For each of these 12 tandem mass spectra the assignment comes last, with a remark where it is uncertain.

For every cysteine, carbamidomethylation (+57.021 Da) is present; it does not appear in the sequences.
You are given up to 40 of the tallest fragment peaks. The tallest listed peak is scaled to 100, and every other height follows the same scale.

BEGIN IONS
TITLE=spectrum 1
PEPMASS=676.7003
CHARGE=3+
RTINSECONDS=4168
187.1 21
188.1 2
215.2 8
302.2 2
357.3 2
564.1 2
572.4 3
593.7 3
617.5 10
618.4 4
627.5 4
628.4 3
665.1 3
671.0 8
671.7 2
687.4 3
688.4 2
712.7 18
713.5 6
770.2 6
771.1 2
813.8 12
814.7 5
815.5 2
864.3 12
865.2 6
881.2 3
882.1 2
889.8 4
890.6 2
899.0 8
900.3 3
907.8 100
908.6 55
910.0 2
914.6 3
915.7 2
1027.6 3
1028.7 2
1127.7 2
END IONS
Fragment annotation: 187.1 = a2, 215.2 = b2, 302.2 = b3, 357.3 = y3, 572.4 = y5, 671.0 = precursor-H2O^3, 687.4 = y6, 688.4 = y6 iso1, 712.7 = y13^2, 770.2 = y14^2, 813.8 = y15^2, 864.3 = y16^2, 907.8 = y17^2, 914.6 = y8, 915.7 = y8 iso1, 1027.6 = y9, 1028.7 = y9 iso1
Match: TISTSDPAEVLVKN[Deamidated]SQPIK 90%; else TISTSDPAEVLVKNSQ[Deamidated]PIK 5%

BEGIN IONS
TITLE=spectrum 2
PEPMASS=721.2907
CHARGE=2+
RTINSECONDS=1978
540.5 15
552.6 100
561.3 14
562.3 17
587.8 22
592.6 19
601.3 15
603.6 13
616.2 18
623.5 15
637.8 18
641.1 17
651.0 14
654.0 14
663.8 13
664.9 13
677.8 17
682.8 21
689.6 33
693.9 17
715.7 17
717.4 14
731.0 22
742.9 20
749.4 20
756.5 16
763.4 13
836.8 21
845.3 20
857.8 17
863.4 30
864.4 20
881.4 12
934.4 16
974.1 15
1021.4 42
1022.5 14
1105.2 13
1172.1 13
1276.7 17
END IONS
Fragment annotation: 561.3 = b6-H2O, 663.8 = y12^2, 717.4 = y6-NH3, 863.4 = y7, 864.4 = y7 iso1, 934.4 = y8, 1021.4 = y9, 1022.5 = y9 iso1
Match: DSAM[Oxidation]SAEEDTDVR 80%; else anything else 20%

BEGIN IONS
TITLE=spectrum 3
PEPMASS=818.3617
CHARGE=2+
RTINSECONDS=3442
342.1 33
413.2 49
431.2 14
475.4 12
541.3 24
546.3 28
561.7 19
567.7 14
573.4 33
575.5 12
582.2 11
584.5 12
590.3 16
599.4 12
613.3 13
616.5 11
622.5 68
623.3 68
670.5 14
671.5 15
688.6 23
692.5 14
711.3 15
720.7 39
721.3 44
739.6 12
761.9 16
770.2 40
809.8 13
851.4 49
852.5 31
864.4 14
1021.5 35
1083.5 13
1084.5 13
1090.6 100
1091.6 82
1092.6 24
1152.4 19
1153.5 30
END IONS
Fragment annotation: 413.2 = b4, 770.2 = y14^2, 1021.5 = y9, 1152.4 = y10
Match: PLDSAMSAEEDTDVR 55%; else anything else 45%

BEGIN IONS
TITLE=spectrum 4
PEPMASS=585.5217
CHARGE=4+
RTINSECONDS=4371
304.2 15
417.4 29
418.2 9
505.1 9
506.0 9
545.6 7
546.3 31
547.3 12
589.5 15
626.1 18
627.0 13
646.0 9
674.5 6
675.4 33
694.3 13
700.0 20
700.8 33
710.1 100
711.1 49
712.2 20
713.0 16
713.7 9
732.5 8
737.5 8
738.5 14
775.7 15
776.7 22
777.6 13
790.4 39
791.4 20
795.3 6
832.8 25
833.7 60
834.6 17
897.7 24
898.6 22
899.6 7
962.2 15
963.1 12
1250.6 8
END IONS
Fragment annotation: 304.2 = y2, 417.4 = y3, 418.2 = y3 iso1, 545.6 = y9^2, 546.3 = y4, 547.3 = y4 iso1, 626.1 = b12^2, 674.5 = b13^2, 675.4 = y5, 700.8 = b14-H2O^2, 710.1 = b14^2, 775.7 = b15^2, 790.4 = y6, 791.4 = y6 iso1, 832.8 = b16^2, 897.7 = b17^2, 962.2 = b18^2, 1250.6 = b12
Match: GALPDKGDLMHDPAMDEELER 99%

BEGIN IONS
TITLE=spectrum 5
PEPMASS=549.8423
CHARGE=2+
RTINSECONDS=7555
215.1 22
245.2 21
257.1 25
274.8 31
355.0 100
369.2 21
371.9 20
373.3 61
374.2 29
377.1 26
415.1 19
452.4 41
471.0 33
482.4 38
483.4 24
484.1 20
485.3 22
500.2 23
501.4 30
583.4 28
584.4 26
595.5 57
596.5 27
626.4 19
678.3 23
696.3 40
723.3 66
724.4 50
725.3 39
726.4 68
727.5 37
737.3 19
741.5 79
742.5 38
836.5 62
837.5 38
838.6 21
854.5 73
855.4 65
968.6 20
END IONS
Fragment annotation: 245.2 = y2, 373.3 = b4, 726.4 = y7, 727.5 = y7 iso1, 741.5 = b8, 742.5 = b8 iso1, 836.5 = b9-H2O, 837.5 = b9-H2O iso1, 854.5 = b9
Match: ASITPGTILII 75%; else anything else 25%

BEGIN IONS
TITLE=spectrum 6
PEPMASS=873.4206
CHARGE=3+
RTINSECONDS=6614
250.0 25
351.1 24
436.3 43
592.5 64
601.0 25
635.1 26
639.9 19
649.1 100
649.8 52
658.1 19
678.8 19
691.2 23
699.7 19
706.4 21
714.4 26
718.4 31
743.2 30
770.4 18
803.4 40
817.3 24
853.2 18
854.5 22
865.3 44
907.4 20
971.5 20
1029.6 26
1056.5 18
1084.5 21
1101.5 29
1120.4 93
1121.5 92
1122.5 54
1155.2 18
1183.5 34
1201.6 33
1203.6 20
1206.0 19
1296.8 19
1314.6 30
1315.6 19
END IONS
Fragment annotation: 250.0 = y2, 351.1 = y3, 635.1 = y7, 649.1 = b13-H2O^2, 658.1 = b13^2, 706.4 = y8, 714.4 = b14^2, 817.3 = y9-H2O, 1029.6 = b10, 1120.4 = y12, 1183.5 = b12-H2O, 1201.6 = b12, 1314.6 = b13, 1315.6 = b13 iso1
Match: VLSSCPQAGEATLLAPSTEAGGGLTCA 90%

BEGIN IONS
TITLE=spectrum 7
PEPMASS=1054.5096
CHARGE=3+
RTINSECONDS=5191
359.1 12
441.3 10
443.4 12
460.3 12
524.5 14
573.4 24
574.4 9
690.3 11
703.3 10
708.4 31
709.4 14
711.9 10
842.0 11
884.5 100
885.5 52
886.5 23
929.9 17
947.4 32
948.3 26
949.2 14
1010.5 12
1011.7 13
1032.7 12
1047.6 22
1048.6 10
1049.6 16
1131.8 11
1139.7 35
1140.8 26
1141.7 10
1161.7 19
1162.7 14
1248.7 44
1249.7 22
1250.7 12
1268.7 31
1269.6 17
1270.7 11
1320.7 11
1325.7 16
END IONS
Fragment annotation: 441.3 = b4, 460.3 = y4, 524.5 = y9^2, 573.4 = y5, 574.4 = y5 iso1, 708.4 = b7, 709.4 = b7 iso1, 884.5 = y8, 885.5 = y8 iso1, 947.4 = y18^2, 1010.5 = b10, 1047.6 = y9, 1048.6 = y9 iso1, 1139.7 = b22^2 or b11, 1161.7 = y10, 1162.7 = y10 iso1, 1248.7 = y11, 1249.7 = y11 iso1, 1268.7 = b12, 1269.6 = b12 iso1
Match: ITPEPAVSNTEEPSTTSTASNYPDVLTRPS 90%

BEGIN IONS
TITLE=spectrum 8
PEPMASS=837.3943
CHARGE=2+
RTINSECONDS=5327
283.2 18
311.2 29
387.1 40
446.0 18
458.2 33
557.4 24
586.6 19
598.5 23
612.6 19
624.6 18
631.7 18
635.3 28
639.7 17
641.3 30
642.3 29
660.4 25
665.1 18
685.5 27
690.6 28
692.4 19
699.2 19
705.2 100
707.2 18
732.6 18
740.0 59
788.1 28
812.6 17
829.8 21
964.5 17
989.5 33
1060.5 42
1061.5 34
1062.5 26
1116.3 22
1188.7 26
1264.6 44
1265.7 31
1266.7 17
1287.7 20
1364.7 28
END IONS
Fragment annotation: 283.2 = a2, 311.2 = b2, 458.2 = y4, 557.4 = y5, 1264.6 = y11, 1265.7 = y11 iso1
Match: FYVSDVENYVGPER 50%; else anything else 50%

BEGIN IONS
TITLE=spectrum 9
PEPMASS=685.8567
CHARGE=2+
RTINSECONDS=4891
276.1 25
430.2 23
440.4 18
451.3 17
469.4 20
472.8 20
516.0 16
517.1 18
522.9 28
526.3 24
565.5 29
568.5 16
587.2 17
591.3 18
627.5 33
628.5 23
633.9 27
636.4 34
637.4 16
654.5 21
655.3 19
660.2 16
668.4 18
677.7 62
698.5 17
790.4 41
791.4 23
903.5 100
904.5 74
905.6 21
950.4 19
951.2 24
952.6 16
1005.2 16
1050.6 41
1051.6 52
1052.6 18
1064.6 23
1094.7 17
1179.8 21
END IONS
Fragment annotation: 451.3 = y4-NH3, 660.2 = b7-NH3, 677.7 = precursor-NH3^2, 790.4 = b8, 791.4 = b8 iso1, 903.5 = b9, 904.5 = b9 iso1, 1050.6 = b10
Match: GPHLANSILFQSS 50%; else anything else 50%

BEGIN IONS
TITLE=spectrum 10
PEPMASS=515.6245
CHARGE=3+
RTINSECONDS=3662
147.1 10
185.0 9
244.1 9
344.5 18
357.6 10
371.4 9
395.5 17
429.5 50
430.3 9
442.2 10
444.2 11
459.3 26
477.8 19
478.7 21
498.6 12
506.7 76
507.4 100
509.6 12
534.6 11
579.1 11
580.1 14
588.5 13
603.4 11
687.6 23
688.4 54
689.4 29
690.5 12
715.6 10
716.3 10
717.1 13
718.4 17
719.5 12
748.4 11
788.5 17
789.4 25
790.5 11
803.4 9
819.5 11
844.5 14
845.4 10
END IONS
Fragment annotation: 147.1 = y1, 429.5 = b8^2, 477.8 = b9^2, 534.6 = b10^2, 688.4 = y6, 689.4 = y6 iso1, 716.3 = y13^2, 803.4 = y7
Match: LGPHLSHDPILFAK 99%

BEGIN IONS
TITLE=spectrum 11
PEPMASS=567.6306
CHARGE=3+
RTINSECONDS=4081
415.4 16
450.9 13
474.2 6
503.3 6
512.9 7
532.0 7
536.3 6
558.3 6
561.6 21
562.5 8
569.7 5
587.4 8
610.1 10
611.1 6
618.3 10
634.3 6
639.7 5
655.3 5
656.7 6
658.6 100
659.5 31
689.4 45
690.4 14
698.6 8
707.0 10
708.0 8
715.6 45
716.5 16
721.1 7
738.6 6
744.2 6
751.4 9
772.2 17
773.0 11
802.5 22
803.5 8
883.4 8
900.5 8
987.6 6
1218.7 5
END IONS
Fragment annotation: 610.1 = y9^2, 618.3 = b11^2, 658.6 = y10^2, 715.6 = y11^2, 772.2 = y12^2, 1218.7 = y9
Match: SAINPPHYELIYQR 65%; else anything else 35%

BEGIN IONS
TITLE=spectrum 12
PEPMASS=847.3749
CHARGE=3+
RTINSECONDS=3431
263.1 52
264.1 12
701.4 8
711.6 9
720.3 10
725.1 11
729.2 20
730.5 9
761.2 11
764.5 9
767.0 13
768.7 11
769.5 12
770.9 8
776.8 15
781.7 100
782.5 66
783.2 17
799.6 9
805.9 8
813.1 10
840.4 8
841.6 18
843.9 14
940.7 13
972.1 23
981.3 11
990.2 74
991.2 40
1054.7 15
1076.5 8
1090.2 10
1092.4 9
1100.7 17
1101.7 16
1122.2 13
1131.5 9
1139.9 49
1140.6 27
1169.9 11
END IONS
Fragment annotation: 263.1 = y2, 720.3 = y14^2, 764.5 = y7, 770.9 = y15^2, 841.6 = precursor-H2O^3, 1054.7 = b22^2, 1090.2 = b23^2, 1139.9 = b24^2, 1140.6 = b13-H2O
Match: VAEPGAEATSSTGEESGSEHPPAVPM[Oxidation] 80%; else anything else 20%

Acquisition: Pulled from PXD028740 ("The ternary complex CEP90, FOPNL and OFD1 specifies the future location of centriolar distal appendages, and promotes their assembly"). organism=Homo sapiens. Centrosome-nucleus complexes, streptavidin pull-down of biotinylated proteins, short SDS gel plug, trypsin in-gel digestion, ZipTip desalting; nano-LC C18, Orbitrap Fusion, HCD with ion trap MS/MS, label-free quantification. Conditions of this sample: strain: HEK293 Flp-In T-REx; material: centrosome-nucleus complexes; extract: streptavidin pull-down (BioID). Proteolysis was carried out with trypsin. Data were collected with CID fragmentation on Orbitrap Fusion. Expect fragment mass errors of up to 0.5 m/z.